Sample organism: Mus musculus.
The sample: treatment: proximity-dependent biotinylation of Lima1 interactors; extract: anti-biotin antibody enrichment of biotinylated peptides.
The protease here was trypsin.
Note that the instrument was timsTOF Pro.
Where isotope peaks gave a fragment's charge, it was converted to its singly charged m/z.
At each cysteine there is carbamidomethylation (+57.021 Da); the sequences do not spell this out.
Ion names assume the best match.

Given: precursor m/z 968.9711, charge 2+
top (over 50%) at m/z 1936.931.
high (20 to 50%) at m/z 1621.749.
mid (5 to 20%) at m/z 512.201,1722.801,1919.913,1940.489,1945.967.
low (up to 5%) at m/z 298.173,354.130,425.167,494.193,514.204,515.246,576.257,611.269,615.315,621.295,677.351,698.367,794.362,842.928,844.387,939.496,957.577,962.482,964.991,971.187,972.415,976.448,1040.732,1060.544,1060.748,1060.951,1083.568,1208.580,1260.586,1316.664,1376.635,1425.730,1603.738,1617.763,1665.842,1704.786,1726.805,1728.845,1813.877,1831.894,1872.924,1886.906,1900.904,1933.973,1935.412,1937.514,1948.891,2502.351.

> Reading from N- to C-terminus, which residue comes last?
Serine, S.

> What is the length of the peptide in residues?
18 residues.

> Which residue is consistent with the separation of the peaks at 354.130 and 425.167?
The observed gap, 71.037, agrees with the residue mass of alanine (A), 71.037.

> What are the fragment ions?
y3 +TM(ox)S	354.130
y4 +A	425.167
y5 +S	512.201
y6 +V	611.269
y12	1260.586
y15 +PTY	1621.749
y16 +T	1722.801
b6	677.351
b9 +GDL	962.482
b13	1425.730
b16++ +SAT	842.928
b17 +M(ox)	1831.894
y5-H2O	494.193
y15-H2O	1603.738
y16-H2O	1704.786
b3-H2O	298.173
b17-H2O	1813.877
prec	1936.931

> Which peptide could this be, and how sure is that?
LTTPTYGDLNHLVSATM(ox)S
Estimated confidence: 99%

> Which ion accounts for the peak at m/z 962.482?
You are looking at b9 at m/z 962.482, which corresponds to the first 9 residues (LTTPTYGDL), charge 1+.

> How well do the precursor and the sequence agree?
The expected m/z is 968.9697, making the error +1.5 ppm.